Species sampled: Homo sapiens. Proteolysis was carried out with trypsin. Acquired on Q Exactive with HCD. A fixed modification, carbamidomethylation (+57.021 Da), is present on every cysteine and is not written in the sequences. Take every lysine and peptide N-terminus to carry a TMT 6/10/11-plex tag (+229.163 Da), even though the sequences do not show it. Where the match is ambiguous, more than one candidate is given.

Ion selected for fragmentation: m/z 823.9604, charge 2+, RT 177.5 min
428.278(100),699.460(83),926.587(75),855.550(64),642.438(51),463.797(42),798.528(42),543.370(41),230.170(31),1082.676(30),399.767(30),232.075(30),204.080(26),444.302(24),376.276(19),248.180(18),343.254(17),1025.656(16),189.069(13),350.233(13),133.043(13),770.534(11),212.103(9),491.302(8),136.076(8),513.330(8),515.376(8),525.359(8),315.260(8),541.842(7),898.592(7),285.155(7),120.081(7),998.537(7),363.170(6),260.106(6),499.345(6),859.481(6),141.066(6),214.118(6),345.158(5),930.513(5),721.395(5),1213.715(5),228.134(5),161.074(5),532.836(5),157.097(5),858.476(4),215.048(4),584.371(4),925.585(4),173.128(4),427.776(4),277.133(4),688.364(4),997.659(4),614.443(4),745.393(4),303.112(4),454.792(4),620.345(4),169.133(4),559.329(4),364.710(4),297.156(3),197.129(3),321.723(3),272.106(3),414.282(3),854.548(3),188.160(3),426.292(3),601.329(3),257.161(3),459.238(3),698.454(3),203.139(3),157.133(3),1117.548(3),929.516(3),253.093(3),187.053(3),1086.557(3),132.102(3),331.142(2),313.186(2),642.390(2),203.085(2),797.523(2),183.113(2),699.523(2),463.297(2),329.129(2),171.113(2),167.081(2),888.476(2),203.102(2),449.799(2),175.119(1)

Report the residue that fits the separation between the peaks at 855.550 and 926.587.
The residue mass of alanine (A) is 71.037, which matches the gap of 71.037.

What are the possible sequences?
ITVVGVGAVGMACAI, probability 99%

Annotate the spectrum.
- 132.10: y1
- 133.04: imm(C(cam))
- 157.10: VG internal
- 161.07: GM-CO internal
- 171.11: AV internal
- 189.07: GM internal
- 203.09: MA internal
- 203.14: y2
- 204.08: AC-CO internal
- 214.12: GVG internal
- 228.13: VGA internal
- 230.17: intact tag
- 232.08: AC internal
- 260.11: GMA internal
- 285.16: GVGA internal
- 303.11: ACA internal
- 313.19: VGVG internal
- 315.26: a1
- 343.25: b1
- 345.16: y3-H2O
- 363.17: y3
- 426.29: b2-H2O
- 444.30: b2
- 515.38: a3
- 525.36: b3-H2O
- 543.37: b3
- 614.44: a4
- 642.44: b4
- 699.46: b5
- 770.53: a6
- 798.53: b6
- 855.55: b7
- 898.59: a8
- 926.59: b8
- 997.66: a9
- 1025.66: b9
- 1082.68: b10
- 1213.72: b11

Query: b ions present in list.
b1, b2, b3, b4, b5, b6, b7, b8, b9, b10 and b11.

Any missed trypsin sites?
No.